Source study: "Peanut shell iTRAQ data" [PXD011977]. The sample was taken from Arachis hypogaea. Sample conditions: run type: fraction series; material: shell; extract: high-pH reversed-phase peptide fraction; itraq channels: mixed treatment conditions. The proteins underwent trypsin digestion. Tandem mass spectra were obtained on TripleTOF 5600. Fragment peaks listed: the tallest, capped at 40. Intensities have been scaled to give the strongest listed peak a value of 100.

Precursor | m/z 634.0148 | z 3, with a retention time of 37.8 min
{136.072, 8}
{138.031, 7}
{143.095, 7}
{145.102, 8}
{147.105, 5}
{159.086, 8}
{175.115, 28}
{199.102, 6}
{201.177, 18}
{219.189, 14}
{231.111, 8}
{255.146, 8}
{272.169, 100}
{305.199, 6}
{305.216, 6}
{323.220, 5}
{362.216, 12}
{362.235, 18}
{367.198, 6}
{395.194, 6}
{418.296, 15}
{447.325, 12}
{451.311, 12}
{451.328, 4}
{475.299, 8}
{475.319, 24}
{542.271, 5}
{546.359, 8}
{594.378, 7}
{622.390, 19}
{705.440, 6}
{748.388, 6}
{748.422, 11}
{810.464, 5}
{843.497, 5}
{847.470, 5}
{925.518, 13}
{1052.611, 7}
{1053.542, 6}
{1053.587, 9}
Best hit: [iTRAQ8plex]-GLFTSDQVLFTDPR (prob. 99%)
Chemical formula: C79[13C]7H134N21[15N]O26; Calculated mass: 1899.0045 Da; Bonds covered: 7 of 13; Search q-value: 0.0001; Precursor neutral mass: 1899.023 Da
Assignments: 272.169 (y2), 748.388 (y6), 847.470 (y7), 362.235 (b1), 475.319 (b2), 622.390 (b3), 810.464 (b5), 1053.542 (b7), 255.146 (y2-NH3), 447.325 (a2)